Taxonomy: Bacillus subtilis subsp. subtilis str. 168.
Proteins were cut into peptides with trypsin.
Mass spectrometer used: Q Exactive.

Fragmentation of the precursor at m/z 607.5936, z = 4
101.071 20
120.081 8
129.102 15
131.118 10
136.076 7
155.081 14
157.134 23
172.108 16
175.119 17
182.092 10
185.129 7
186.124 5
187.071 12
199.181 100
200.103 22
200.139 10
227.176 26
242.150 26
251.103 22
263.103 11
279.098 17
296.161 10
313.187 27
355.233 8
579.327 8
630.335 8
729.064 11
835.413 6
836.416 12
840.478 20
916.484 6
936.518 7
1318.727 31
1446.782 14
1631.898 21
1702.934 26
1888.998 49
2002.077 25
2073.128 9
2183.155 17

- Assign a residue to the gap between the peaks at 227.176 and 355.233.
  gap=128.057; residue=glutamine (Q); residue mass=128.059

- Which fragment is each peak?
  101.071 immonium Q | 120.081 immonium F | 136.076 immonium Y | 157.134 int. AL-28 | 172.108 int. QA-28 | 175.119 y1 | 185.129 int. AL | 186.124 int. GK | 187.071 int. GE | 199.181 a2 | 200.103 int. QA | 227.176 b2 | 242.150 int. LQ | 313.187 int. LQA | 355.233 b3 | 579.327 y5 | 630.335 y17^3 | 916.484 y16^2 | 936.518 y8 | 1318.727 y11 | 1446.782 y12 | 1631.898 y14 | 1702.934 y15 | 1888.998 y17 | 2002.077 y18 | 2073.128 y19 | 2183.155 y20-18

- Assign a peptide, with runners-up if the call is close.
  * ILQALGEAGKQPERFPIGYALR 99%

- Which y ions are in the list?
  y1, y5, y8, y11, y12, y14, y15, y16, y17, y18 and y19.

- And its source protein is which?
  DNA polymerase/3'-5' exonuclease PolX (polX, P94544), residues 139 to 160.

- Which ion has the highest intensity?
  m/z: 199.181 | Ion: a2 | Description: the first 2 residues (IL), charge 1+, minus CO